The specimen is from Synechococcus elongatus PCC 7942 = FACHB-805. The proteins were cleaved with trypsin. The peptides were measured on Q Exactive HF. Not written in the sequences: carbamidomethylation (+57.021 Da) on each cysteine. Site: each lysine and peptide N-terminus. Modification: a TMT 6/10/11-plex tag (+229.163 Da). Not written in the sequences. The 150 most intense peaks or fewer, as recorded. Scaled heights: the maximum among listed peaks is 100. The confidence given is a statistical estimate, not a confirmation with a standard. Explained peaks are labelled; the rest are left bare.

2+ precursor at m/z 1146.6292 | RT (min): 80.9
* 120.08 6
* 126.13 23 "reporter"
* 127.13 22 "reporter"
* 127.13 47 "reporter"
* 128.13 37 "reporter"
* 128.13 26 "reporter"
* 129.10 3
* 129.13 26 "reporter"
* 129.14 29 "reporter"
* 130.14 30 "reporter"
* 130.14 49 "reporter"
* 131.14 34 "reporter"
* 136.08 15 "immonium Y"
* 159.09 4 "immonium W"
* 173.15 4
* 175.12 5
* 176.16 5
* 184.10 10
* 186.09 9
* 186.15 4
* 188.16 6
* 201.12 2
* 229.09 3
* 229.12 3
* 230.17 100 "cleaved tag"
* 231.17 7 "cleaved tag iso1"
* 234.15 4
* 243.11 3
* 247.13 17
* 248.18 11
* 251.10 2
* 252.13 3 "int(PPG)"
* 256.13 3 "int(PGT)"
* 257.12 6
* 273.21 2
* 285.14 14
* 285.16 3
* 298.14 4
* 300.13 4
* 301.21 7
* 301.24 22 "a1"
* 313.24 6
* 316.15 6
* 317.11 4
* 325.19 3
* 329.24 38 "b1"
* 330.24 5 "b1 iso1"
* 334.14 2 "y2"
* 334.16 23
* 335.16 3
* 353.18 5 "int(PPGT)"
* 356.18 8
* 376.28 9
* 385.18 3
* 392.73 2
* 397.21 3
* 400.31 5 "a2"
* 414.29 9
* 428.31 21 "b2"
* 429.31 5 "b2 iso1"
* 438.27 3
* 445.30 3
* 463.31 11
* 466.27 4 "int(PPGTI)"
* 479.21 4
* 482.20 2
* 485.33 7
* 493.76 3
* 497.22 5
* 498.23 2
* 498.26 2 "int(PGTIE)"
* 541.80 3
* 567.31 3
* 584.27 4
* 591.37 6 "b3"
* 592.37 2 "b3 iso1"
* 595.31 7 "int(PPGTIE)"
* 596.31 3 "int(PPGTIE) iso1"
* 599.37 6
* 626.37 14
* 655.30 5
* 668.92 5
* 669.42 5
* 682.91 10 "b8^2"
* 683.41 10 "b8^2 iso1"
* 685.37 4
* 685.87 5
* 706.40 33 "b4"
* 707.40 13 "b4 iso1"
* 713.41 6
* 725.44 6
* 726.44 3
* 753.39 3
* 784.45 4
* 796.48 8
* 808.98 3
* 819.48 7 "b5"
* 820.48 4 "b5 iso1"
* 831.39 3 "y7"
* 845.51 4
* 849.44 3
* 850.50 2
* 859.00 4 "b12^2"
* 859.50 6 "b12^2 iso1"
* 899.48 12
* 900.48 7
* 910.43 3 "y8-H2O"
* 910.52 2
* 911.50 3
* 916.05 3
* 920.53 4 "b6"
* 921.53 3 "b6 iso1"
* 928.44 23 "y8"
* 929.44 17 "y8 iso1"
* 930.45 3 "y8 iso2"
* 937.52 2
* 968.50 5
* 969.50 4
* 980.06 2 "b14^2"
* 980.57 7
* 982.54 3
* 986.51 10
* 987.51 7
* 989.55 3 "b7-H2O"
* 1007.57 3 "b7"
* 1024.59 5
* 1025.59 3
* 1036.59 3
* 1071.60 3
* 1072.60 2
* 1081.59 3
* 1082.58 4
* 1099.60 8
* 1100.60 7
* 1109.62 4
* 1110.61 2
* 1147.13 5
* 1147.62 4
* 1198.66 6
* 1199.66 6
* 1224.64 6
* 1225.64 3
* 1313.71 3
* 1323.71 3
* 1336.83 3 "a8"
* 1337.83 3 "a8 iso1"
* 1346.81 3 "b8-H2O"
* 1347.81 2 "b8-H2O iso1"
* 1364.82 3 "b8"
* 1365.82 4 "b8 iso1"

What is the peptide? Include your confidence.
VVYDITSKPPGTIEWE
Conf.: confident
Competing matches: none in contention